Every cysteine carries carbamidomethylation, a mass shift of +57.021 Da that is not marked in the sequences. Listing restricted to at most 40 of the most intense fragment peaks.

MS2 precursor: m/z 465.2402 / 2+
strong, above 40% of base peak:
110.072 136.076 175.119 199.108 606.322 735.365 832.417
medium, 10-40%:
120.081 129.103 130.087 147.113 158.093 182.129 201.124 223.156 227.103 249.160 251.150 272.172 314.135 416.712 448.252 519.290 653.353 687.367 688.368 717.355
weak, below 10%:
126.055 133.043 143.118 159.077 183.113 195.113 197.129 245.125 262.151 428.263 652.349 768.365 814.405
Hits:
- PPESASVSR	0.99
Monoisotopic mass: 928.4614 Da; Matched intensity: 57%; Observed mass: 928.466 Da; Peptide ends: one end was not made by the enzyme
Fragment assignments:
175.119 → y1
262.151 → y2
448.252 → y4
519.290 → y5
606.322 → y6
735.365 → y7
832.417 → y8
416.712 → y8 2+
195.113 → b2
158.093 → y1-NH3
245.125 → y2-NH3
717.355 → y7-H2O
814.405 → y8-H2O
159.077 → int(SA)
199.108 → int(PE-CO)
227.103 → int(PE)
314.135 → int(PES)

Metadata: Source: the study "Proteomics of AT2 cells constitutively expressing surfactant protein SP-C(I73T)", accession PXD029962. Sample origin: Mus musculus. Digestion protease: trypsin. Setup: Q Exactive HF, HCD.